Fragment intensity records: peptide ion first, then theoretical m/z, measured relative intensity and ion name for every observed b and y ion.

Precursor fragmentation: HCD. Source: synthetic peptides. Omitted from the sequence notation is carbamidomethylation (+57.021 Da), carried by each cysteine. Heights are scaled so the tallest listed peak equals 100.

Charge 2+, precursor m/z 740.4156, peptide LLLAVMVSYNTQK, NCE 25
147.113	4 y1
227.175	46 b2
340.259	25 b3
376.219	5 y3
411.297	28 b4
490.262	4 y4
510.365	20 b5
627.332	5 y11^2
641.405	18 b6
653.325	12 y5
839.426	57 y7
970.466	100 y8
1069.535	53 y9
1140.572	45 y10
1253.656	24 y11

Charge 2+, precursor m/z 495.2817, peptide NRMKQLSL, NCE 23
132.102	9 y1
219.134	49 y2
271.151	10 b2
332.218	14 y3
386.218	84 b6^2
402.192	12 b3
429.734	100 b7^2
460.277	10 y4
530.287	25 b4
658.345	28 b5
719.412	8 y6
771.429	47 b6

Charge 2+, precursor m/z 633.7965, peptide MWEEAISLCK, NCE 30
147.113	18 y1
307.143	28 y2
318.127	47 b2
420.228	11 y3
447.170	12 b3
507.260	39 y4
620.344	22 y5
647.249	3 b5
691.381	28 y6
820.423	44 y7
949.466	100 y8
1135.545	21 y9

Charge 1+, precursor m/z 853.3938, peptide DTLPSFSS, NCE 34
106.050	7 y1
193.082	12 y2
217.082	13 b2
330.166	5 b3
340.150	15 y3
427.182	5 y4
524.235	100 y5
637.319	7 y6
738.367	3 y7

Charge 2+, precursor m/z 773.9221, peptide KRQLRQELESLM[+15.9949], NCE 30
166.053	69 y1
279.137	12 y2
285.203	16 b2
366.169	8 y3
413.262	7 b3
470.278	55 b7^2
526.820	17 b8^2
591.341	91 b9^2
634.857	35 b10^2
691.399	100 b11^2
709.875	22 y11^2

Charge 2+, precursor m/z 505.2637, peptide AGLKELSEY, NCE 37
129.066	5 b2
182.081	100 y1
242.150	6 b3
250.147	1 b5^2
311.124	1 y2
350.205	1 b7^2
370.245	5 b4
398.156	1 y3
499.287	15 b5
612.372	9 b6
699.404	5 b7
768.377	2 y6
828.446	2 b8
881.461	1 y7
938.483	1 y8

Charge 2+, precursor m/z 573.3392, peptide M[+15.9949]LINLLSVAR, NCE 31
175.119	5 y1
246.156	5 y2
261.127	42 b2
345.224	5 y3
374.211	43 b3
432.257	28 y4
488.254	7 b4
545.341	39 y5
601.338	7 b5
658.425	22 y6
772.468	100 y7
801.454	1 b7
885.552	72 y8
998.636	8 y9

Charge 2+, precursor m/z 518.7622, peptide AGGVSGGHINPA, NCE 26
129.066	6 b2
186.087	18 b3
187.108	82 y2
285.156	21 b4
301.151	7 y3
372.188	6 b5
376.688	2 y8^2
414.235	1 y4
425.712	5 b10^2
426.222	4 y9^2
429.209	1 b6
454.733	2 y10^2
474.238	4 b11^2
483.244	3 y11^2
551.294	2 y5
608.315	5 y6
623.290	5 b8
665.337	25 y7
736.374	11 b9
752.369	100 y8
850.417	69 b10
851.437	29 y9
908.458	9 y10
965.480	5 y11

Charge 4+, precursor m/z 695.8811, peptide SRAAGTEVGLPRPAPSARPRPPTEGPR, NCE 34
175.119	20 y1
244.140	16 b2
329.193	100 y3
503.775	24 y9^2
529.290	5 y15^3
592.327	30 b18^3
598.331	36 b12^2
613.675	10 y17^3
617.344	6 y11^2
673.326	47 b7
676.712	27 b20^3
703.399	72 y20^3
753.389	36 y7
774.418	7 b16^2
780.096	12 y22^3
793.432	46 y15^2
799.103	24 y23^3
818.110	46 b24^3
822.782	10 y24^3
829.416	28 b9
846.461	60 y25^3
942.500	23 b10

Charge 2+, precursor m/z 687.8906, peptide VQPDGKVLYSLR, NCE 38
175.119	28 y1
228.134	30 b2
288.203	4 y2
375.235	12 y3
439.777	1 y7^2
468.287	10 y8^2
525.801	6 y9^2
538.298	28 y4
574.327	23 y10^2
651.382	57 y5
750.451	56 y6
878.546	7 y7
935.567	57 y8
1050.594	21 y9
1087.578	1 b10
1147.647	100 y10